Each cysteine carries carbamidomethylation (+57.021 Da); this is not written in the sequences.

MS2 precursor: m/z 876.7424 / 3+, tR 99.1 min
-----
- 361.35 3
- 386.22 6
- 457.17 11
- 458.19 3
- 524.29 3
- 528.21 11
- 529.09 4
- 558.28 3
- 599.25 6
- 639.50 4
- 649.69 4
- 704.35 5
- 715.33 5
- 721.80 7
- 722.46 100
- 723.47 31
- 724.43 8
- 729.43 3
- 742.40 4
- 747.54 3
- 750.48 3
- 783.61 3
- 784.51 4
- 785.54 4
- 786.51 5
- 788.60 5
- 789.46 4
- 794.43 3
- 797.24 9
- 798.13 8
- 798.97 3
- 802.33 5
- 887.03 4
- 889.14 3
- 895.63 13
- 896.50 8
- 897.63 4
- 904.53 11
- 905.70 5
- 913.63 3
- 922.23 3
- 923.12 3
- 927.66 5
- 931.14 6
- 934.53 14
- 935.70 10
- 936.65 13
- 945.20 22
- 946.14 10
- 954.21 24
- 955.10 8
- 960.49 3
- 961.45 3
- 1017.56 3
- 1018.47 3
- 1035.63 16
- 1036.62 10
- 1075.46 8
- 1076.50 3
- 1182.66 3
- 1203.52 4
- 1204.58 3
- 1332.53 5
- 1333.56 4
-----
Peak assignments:
361.35 y3 +TLK
524.29 y4 +Y
722.46 y6 +PT
934.53 y8 +LV
1035.63 y9 +T
1182.66 y10 +M[+15.9949]
802.33 b7
960.49 b9 +AS
1075.46 b10 +D
1203.52 b11 +Q
1332.53 b12 +E
797.24 b14(2+) +NM[+15.9949]
904.53 b16(2+) +TL
954.21 b17(2+) +V
1017.56 y9-H2O
895.63 b16-H2O(2+)
945.20 b17-H2O(2+)
723.47 y6 13C
935.70 y8 13C
1036.62 y9 13C
1076.50 b10 13C
1204.58 b11 13C
1333.56 b12 13C
Top candidate: LSHEDGYASDQENM[+15.9949]TLVPTYTLK (confidence 99%)
Explained intensity: 59%
Cleavages seen: 12 of 22
Protein match: Hydroxymethylbilane synthase (hemC, Q6MHU0)
Position in protein: 402-424
Protein's organism: Bdellovibrio bacteriovorus
Order taken from the database: L1-Y7, A8-S9, P18-T19, T21-K23

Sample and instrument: Experimental condition: organism: Bdellovibrio bacteriovorus; material: cells; extract: sucrose gradient top fraction (soluble cytosolic proteins); method: LTQ Orbitrap Velos, CID, 120 min stepped gradient. Proteins were subjected to digestion with trypsin. Method used for fragmentation: CID. Fragments were measured at unit resolution, so match them within 0.5 m/z.